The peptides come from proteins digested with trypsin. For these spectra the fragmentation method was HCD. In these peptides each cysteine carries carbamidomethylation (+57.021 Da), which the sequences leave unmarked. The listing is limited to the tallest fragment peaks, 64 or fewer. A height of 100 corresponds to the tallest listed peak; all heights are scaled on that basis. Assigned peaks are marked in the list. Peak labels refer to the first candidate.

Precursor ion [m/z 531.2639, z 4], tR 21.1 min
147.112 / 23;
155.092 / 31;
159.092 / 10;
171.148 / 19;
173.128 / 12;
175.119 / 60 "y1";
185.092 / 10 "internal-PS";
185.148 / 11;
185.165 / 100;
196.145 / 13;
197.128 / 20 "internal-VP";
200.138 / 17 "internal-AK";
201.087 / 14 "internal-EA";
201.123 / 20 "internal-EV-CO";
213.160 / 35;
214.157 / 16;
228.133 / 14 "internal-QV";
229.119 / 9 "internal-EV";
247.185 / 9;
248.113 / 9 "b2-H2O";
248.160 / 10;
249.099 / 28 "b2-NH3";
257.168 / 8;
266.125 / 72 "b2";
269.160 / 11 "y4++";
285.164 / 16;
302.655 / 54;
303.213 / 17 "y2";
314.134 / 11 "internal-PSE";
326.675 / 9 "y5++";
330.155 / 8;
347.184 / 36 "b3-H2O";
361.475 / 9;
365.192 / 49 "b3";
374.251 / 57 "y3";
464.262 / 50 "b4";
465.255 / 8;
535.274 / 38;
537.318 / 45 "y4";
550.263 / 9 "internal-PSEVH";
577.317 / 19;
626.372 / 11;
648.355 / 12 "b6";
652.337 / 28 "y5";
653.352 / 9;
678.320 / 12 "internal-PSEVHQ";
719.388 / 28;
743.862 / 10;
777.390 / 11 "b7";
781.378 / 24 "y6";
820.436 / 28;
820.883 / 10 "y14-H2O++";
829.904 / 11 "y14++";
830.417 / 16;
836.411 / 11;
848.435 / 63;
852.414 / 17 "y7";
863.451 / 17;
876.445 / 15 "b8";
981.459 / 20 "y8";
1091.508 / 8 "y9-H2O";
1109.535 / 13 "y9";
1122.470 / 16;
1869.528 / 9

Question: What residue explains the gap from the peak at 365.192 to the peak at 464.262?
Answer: The residue matching the gap of 99.070 is valine (V), residue mass 99.068.

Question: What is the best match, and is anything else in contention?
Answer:
* HQVVPSEVHQEAEDYAKR: very strong

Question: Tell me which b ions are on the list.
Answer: b2, b3, b4, b6, b7 and b8.

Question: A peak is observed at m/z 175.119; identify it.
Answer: That's y1 at m/z 175.119, in other words the last residue (R), charge 1+.

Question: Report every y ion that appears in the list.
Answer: y1, y2, y3, y4, y5, y6, y7, y8, y9 and y14.

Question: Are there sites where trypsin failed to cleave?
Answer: 1, C-terminal to K17.